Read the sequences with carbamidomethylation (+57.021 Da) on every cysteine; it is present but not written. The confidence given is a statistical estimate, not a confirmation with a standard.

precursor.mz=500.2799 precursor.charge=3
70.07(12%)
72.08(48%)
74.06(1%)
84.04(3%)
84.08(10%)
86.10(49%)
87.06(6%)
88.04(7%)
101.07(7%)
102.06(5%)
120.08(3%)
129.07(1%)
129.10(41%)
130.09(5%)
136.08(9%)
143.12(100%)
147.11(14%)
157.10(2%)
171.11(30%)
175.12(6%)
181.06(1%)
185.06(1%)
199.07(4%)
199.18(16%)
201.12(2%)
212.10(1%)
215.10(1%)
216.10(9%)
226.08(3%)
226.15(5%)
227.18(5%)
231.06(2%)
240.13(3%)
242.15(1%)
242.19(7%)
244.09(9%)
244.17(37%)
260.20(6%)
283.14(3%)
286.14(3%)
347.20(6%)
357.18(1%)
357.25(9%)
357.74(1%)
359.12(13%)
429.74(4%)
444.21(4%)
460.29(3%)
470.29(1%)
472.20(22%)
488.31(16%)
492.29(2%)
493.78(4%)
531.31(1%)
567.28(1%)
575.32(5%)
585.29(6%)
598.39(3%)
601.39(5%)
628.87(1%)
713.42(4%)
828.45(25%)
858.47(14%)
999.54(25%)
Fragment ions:
- y_1 +R, 175.12
- y_3 +TA, 347.20
- y_4 +I, 460.29
- y_5 +D, 575.32
- y_8 +PSV, 858.47
- y_8++, 429.74
- y_9++ +K, 493.78
- b_2 +NE, 244.09
- b_2-H2O, 226.08
- a_1, 87.06
- a_2, 216.10
- internal-EGV, 286.14
- P immonium, 70.07
- V immonium, 72.08
- T immonium, 74.06
- E-H2O immonium, 84.04
- K-NH3 immonium, 84.08
- L/I immonium, 86.10
- D immonium, 88.04
- E immonium, 102.06
Ranked matches:
* NEGVLKPSVDITAR | firm
Modified residues: none | Chemical formula: C64H111N19O22 | Intensity explained: 32% | Protein: C2 domain-containing protein (NEMVEDRAFT_v1g98802, A7RZG6) | Location: 1581-1594 | Taxon: Nematostella vectensis | Precursor neutral mass: 1497.818 Da

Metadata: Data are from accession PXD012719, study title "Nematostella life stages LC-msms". Sample species: Nematostella vectensis. The protease here was trypsin. Instrument for these spectra: Q Exactive. The software merged each recognised isotope cluster into one peak at charge 1.